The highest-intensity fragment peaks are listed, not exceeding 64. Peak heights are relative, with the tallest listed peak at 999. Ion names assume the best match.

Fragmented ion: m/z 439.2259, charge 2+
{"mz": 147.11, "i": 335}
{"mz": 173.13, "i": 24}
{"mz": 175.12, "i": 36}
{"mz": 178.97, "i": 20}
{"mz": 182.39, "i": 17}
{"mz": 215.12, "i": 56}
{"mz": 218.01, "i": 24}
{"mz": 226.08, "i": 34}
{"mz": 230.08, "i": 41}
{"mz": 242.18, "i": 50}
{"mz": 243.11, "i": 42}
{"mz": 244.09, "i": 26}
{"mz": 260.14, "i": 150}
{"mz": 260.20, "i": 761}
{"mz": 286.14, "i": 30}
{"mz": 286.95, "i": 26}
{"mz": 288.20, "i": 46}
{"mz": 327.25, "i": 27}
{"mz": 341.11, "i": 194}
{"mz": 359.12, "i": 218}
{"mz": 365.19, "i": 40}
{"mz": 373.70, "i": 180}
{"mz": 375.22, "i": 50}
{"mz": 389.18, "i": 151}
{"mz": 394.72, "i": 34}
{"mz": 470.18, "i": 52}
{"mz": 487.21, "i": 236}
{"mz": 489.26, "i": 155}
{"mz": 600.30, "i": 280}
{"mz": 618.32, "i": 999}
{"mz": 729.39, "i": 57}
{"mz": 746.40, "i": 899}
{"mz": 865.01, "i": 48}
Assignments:
* 147.11 = y1
* 260.20 = y2
* 375.22 = y3
* 489.26 = y4
* 746.40 = y6
* 373.70 = y6²⁺
* 260.14 = b2
* 389.18 = b3
* 242.18 = y2-H2O
* 600.30 = y5-H2O
* 365.19 = y6-NH3²⁺
* 243.11 = b2-NH3
* 226.08 = int(EN-H2O)
* 230.08 = int(ND)
* 244.09 = int(EN)
* 341.11 = int(END-H2O)
* 359.12 = int(END)
* 487.21 = int(KEND)
Proposed peptides:
1) MKENDLK | 0.99
Modifications: none
Intensity explained: 72%
Bonds covered: 6 of 6
Precursor neutral mass: 876.437 Da
Residues the ladder does not order: none

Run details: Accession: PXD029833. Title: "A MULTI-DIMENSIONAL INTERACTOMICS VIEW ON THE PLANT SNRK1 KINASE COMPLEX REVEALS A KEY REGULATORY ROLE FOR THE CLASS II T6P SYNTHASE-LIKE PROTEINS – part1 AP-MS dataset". The biological source of the sample is Arabidopsis thaliana. The protein sample was treated with trypsin for digestion.